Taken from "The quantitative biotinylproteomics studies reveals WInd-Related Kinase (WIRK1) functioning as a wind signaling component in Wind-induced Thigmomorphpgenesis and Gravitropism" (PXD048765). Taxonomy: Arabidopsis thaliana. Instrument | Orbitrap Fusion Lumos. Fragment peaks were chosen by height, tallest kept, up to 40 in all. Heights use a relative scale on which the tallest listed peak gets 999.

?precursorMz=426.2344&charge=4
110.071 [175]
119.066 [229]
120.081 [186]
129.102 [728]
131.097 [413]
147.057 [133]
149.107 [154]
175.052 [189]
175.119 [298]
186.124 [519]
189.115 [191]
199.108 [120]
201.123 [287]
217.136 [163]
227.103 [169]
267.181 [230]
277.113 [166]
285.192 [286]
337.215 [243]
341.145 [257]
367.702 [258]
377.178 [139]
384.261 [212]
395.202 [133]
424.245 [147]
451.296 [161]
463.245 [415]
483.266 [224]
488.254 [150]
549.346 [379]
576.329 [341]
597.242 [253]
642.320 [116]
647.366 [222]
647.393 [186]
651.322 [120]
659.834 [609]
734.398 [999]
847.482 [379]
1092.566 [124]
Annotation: {"175.12": "y1 +R", "463.25": "y3 +C[Carbamidomethyl]K", "576.33": "y4 +I", "647.37": "y5 +A", "734.40": "y6 +S", "367.70": "y6++", "847.48": "y7 +L", "424.25": "y7++", "1092.57": "y9 +NM", "659.83": "y11++ +PE", "285.19": "b3 +VGK", "384.26": "b4 +V", "651.32": "y11-NH3++", "267.18": "b3-H2O", "129.10": "a2", "186.12": "GK internal", "199.11": "PE-CO internal", "201.12": "LS internal", "227.10": "PE internal", "341.15": "PEN internal"}
Proposed sequence: VGKVPENMLSAIC[Carbamidomethyl]KR
Conf.: 0.99
Mods: carbamidomethylation on C13; Chemical formula: C72H128N22O21S2; Taxon: Arabidopsis thaliana; Observed mass: 1700.908 Da; Stretches of unproven order: V1-K3, P5-E6, N7-M8, C13-K14